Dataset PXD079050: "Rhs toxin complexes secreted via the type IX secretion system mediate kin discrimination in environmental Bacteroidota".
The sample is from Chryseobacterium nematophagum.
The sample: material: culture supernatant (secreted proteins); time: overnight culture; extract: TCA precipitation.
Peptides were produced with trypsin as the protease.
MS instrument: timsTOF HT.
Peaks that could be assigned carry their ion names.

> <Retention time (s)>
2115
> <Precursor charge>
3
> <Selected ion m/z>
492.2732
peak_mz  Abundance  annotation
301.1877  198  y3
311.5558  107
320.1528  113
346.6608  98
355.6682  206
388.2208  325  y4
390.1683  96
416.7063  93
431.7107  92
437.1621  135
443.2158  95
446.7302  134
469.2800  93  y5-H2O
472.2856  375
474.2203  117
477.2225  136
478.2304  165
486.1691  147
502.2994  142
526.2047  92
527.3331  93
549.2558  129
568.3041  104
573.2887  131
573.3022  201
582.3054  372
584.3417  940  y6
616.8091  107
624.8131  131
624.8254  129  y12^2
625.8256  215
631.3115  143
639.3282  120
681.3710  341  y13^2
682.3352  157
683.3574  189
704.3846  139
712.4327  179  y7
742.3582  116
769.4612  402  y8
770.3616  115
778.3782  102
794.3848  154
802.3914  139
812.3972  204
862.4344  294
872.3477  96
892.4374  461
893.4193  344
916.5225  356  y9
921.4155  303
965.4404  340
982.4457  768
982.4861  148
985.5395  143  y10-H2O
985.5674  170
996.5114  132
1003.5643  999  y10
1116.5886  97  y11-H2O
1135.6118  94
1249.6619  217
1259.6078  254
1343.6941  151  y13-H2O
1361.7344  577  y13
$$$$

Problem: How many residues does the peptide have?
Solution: The peptide has 14 residues.

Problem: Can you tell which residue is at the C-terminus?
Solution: Lysine, i.e. K.

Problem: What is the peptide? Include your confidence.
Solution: ILNMSFGKPVSPGK (prob. 99%)

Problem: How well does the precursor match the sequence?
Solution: With a calculated m/z of 492.2744, the error comes to -2.4 ppm.

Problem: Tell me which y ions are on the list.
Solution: y3, y4, y6, y7, y8, y9, y10, y12 and y13.

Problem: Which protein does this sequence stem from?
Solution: Peptidase S8 (D1632_14605, A0A3M7L7S0), residues 358 to 371 (not unique: other genes encoding it, 1).